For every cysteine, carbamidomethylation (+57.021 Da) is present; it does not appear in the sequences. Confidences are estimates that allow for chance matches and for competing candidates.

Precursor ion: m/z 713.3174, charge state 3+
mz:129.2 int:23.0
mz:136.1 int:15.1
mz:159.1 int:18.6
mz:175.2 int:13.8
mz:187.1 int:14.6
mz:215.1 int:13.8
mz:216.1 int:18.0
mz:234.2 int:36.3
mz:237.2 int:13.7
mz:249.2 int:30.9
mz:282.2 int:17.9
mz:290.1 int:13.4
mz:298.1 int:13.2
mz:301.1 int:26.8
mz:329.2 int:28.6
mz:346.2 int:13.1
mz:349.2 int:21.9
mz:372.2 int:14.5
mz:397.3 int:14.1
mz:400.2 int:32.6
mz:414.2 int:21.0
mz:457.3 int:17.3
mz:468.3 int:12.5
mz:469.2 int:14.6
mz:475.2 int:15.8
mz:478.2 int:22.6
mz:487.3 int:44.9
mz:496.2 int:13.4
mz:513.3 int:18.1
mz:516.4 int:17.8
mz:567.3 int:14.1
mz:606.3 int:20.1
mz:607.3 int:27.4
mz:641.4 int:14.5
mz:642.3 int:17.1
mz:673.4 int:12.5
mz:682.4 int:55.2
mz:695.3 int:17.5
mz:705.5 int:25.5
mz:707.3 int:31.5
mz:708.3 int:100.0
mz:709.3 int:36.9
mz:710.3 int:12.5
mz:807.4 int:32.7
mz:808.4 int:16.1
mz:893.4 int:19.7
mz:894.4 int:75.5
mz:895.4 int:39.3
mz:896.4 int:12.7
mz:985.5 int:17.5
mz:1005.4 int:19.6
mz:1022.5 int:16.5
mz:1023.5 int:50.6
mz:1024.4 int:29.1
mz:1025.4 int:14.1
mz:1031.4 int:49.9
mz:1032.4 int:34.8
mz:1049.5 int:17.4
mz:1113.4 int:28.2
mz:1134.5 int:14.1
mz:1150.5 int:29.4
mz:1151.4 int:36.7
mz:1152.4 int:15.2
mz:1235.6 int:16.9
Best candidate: VDNALQSGNSQ[+0.9840]ESVTEQ[+0.9840]DSK, speculative, 35% / VDNALQ[+0.9840]SGNSQESVTEQ[+0.9840]DSK, speculative, 30% / VDNALQSGN[+0.9840]SQESVTEQ[+0.9840]DSK, speculative, 25%
Localization is not certain.
Matched peaks for the first candidate:
y2 234.2
y3 349.2
y3^2 175.2
y4 478.2
y5 607.3
y6 708.3
y7 807.4
y8 894.4
y9 1023.5
b2 215.1
b3 329.2
b4 400.2
b5 513.3
b6 641.4
y1-H2O 129.2
y2-H2O 216.1
y9-H2O 1005.4
y10-H2O 1134.5
a2 187.1
a3 301.1
a4 372.2
y6+i 709.3
y7+i 808.4
y9+i 1024.4

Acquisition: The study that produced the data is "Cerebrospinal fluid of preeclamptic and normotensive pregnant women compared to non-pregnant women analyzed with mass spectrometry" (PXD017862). Biological source: Homo sapiens. Conditions of this sample: material: cerebrospinal fluid. Protease used: trypsin. Recorded with HCD fragmentation (instrument: Orbitrap Fusion Lumos). MS2 resolution: low (0.5 m/z tolerance).